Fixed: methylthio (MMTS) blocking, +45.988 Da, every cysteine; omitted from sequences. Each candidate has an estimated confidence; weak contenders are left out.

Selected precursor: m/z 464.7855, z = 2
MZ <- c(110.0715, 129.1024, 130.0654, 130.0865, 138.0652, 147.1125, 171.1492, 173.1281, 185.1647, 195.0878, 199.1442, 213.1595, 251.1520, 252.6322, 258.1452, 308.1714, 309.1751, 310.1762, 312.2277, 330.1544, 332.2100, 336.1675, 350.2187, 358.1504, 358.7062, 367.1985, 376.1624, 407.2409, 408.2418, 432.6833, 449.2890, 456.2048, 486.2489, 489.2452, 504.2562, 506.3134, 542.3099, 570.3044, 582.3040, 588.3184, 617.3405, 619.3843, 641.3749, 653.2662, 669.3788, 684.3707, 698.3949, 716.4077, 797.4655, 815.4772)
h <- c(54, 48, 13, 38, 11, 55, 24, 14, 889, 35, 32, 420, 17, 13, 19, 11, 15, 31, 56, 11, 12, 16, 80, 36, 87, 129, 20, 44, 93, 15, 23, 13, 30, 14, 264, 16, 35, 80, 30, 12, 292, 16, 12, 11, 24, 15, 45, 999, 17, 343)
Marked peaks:
- 147.1125: y1
- 310.1762: y2
- 367.1985: y3
- 504.2562: y4
- 252.6322: y4²⁺
- 617.3405: y5
- 309.1751: y5²⁺
- 716.4077: y6
- 358.7062: y6²⁺
- 815.4772: y7
- 408.2418: y7²⁺
- 213.1595: b2
- 312.2277: b3
- 129.1024: y1-H2O
- 130.0865: y1-NH3
- 486.2489: y4-H2O
- 185.1647: a2
- 171.1492: int(VV-CO)
- 195.0878: int(HG)
- 199.1442: int(VV)
- 251.1520: int(LH)
- 308.1714: int(LHG)
- 350.2187: int(VLH)
- 358.1504: int(HGY)
- 407.2409: int(VLHG)
- 449.2890: int(VVLH)
- 110.0715: imm. H
Rank 1: IVVLHGYK
Confidence: 99%
Mods: none
Formula: C45H73N11O10
Theoretical neutral mass: 927.5542 Da
Precursor error: +2.4 ppm
Intensity explained: 90%
Cleavages seen: 7 of 7
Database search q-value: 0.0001
Taxon: Rattus norvegicus
Precursor neutral mass: 927.556 Da
Stretches of unproven order: none

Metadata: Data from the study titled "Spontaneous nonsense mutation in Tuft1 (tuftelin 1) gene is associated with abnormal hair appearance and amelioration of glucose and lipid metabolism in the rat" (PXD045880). Sample origin: Rattus norvegicus. Sample details: strain: BXH6 recombinant inbred; material: liver; genotype: Tuft1 nonsense mutant. Digestion enzyme: trypsin. Mass spectrometer Orbitrap Exploris 480, fragmentation HCD.